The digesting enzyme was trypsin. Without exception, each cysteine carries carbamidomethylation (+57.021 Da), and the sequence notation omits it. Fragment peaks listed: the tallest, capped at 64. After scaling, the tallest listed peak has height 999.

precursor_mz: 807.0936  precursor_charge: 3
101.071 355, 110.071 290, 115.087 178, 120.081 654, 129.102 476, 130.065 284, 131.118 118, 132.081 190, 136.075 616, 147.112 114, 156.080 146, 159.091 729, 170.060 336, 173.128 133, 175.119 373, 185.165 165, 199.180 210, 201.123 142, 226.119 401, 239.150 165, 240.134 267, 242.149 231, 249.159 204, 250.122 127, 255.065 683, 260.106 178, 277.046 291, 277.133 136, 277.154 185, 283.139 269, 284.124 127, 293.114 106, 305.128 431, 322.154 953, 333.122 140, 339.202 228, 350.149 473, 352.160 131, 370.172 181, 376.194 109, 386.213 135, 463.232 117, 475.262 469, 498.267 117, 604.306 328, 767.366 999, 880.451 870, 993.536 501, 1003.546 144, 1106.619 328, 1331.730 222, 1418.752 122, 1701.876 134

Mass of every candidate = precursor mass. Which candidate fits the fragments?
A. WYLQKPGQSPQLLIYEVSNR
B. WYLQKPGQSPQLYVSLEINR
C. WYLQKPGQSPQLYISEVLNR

A
Matched b and y fragment ions: 12 for A, 7 for B and 7 for C.

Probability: 99%
Peak labels:
mz,ion
101.071,immonium Q
136.075,immonium Y
159.091,immonium W
175.119,y1
226.119,internal-PQ
242.149,internal-LQ
249.159,internal-YL-CO
277.154,internal-YL
283.139,internal-PGQ
293.114,internal-YE
322.154,a2
339.202,internal-PQL
350.149,b2
370.172,internal-PGQS
376.194,y3
463.232,b3
475.262,y4
604.306,y5
767.366,y6
880.451,y7
993.536,y8
1106.619,y9
1331.730,y11
1418.752,y12